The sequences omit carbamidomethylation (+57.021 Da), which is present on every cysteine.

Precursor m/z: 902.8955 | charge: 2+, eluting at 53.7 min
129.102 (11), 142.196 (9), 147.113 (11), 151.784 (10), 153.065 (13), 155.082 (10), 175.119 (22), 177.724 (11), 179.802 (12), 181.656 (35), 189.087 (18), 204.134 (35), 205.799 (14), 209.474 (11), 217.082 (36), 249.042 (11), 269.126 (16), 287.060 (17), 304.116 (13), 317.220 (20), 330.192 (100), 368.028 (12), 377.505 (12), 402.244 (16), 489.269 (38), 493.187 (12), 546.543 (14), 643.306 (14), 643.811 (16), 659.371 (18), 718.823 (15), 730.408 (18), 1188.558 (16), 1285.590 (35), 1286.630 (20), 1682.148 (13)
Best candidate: SETDSPGNGDDAGIGDIGK - 0.99
Modifications: none | Formula: C71H113N21O34 | Calculated mass: 1803.7759 Da | Matched intensity: 45% | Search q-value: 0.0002 | Measured neutral mass: 1803.776 Da
Labelled peaks: 147.113 y1, 204.134 y2, 317.220 y3, 489.269 y5, 659.371 y7, 730.408 y8, 1188.558 y13, 1285.590 y14, 643.306 y14++, 217.082 b2, 129.102 y1-H2O, 189.087 a2, 269.126 internal PGN, 304.116 internal TDS, 643.811 y14++ 13C

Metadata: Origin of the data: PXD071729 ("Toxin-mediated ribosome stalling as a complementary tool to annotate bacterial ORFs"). Sampled organism(s): Mycobacterium tuberculosis H37Rv. Cleavage enzyme: trypsin. Note that the instrument was Orbitrap Eclipse.